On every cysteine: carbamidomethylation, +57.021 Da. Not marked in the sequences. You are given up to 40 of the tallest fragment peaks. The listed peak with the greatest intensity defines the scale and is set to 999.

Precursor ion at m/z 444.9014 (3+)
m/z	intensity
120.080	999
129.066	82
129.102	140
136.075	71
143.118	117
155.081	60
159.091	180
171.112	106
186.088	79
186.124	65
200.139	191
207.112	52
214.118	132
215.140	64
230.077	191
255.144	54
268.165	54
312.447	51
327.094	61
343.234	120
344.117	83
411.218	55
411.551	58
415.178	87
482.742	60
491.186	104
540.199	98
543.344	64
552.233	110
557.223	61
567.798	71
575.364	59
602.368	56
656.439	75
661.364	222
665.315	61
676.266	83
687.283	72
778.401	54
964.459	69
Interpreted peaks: 255.144 (y2), 415.178 (y3), 552.233 (y4), 665.315 (y5), 778.401 (y6), 482.742 (y7²⁺), 567.798 (y9²⁺), 411.218 (y10³⁺), 171.112 (a2), 159.091 (imm. W), 411.551 (y10³⁺ 13C)
Candidate: TPGIWLLHCHV
Assignment confidence: firm
Modifications: only the fixed ones
Chemical formula: C62H93N17O14S
Theoretical neutral mass: 1331.6809 Da
Share of listed intensity explained: 20%
Backbone bonds with an ion: 8 of 10
Organism: Homo sapiens
Observed mass: 1331.682 Da
Cleavage: one end was not made by the enzyme

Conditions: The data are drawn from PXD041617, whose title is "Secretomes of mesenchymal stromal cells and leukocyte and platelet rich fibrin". The sample was taken from Homo sapiens. enzyme=trypsin. Fragment spectra were generated by HCD and measured on LTQ Orbitrap Elite.